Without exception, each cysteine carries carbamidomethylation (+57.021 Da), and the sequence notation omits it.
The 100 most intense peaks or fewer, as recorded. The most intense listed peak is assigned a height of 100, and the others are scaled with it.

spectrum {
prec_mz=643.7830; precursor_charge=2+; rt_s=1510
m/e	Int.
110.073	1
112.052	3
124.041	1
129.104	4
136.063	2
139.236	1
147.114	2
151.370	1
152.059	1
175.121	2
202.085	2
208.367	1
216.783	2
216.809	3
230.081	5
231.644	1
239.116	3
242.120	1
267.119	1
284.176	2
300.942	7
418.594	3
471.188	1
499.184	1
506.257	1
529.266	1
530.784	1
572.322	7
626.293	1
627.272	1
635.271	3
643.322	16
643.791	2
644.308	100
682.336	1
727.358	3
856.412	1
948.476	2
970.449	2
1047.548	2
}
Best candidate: NDSNEWEQHK, confident
Modified residues: none; Elemental formula: C53H75N17O21; Precursor mass error: +14.8 ppm; Bond coverage: 6 of 9; Order not shown by the fragments: N1-D2, W6-Q8
Annotated peaks: 110.073 = imm. H; 129.104 = y(1)-H2O; 147.114 = y(1); 202.085 = a(2); 230.081 = b(2); 284.176 = y(2); 635.271 = parent-NH3 2+; 727.358 = y(5); 856.412 = y(6); 970.449 = y(7)

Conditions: Cleaved with trypsin. Instrument: Q Exactive HF-X, HCD.